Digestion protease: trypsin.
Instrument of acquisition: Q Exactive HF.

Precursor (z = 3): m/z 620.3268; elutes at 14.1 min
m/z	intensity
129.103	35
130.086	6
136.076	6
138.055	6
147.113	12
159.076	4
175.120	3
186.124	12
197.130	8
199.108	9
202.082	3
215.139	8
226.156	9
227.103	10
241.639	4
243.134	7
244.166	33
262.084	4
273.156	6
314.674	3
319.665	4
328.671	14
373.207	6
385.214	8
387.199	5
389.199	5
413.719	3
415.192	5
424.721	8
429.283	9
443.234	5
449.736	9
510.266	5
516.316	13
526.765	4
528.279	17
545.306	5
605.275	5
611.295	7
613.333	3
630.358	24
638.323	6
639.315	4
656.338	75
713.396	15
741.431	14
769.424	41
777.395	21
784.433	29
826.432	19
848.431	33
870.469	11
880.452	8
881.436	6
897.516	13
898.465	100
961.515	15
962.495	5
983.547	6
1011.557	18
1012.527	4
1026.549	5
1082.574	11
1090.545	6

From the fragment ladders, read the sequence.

Precursor neutral mass is 1857.959 Da (m/z 620.3268, charge state 3+).

y series read C-terminus first; origin at water plus a proton (19.018):
y1 147.113: +128.095 = K
y2 244.166: +97.053 = P
y4 429.283: +185.117 = perhaps G + K (order unknown)
y5 516.316: +87.033 = S
y6 630.358: +114.042 = N
y7 777.395: +147.037 = M(+15.99)
y8 848.431: +71.036 = A
y9 961.515: +113.084 = L/I
Difference between MH+ and the last y ion: 897.45 = residues not identified by this step

Take a proton (1.007) as the start and read the b series from the N-terminus:
b ion 415.192: +414.185 = residues not identified by this step
b ion 528.279: +113.087 = L/I
b ion 656.338: +128.059 = Q
b ion 769.424: +113.086 = L/I
b ion 898.465: +129.041 = E
b ion 1011.557: +113.092 = L/I

Combined: (414.185 Da)LQLELAM(ox)NS(185.117 Da)PK. These steps give only the mass of each gap. I and L are not distinguished.

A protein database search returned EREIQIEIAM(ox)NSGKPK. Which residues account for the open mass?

414.185 Da is ERE, whose residues add up to 414.186.
185.117 Da is GK, whose residues add up to 185.116.
Peptide mass: 1857.962 Da (calculated).

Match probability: 0.99
Annotation:
ion	m/z
y1-H2O	129.10
y1-NH3	130.09
y1	147.11
internal GK	186.12
internal NS	202.08
internal EI-CO	215.14
y2-H2O	226.16
internal EI	243.13
y2	244.17
internal M(ox)N	262.08
internal SGK	273.16
b5-H2O 2+	319.67
b5 2+	328.67
b6 2+	385.21
a3	387.20
y7 2+	389.20
b3	415.19
y8 2+	424.72
y4	429.28
b7 2+	449.74
b4-H2O	510.27
y5	516.32
b4	528.28
y6-NH3	613.33
y6	630.36
b5-H2O	638.32
b5-NH3	639.32
b5	656.34
y7-CH4SO	713.40
a6	741.43
b6	769.42
y7	777.40
y8-CH4SO	784.43
y8	848.43
a7	870.47
b7-H2O	880.45
b7-NH3	881.44
y9-CH4SO	897.52
b7	898.47
y9	961.52
a8	983.55
b8	1011.56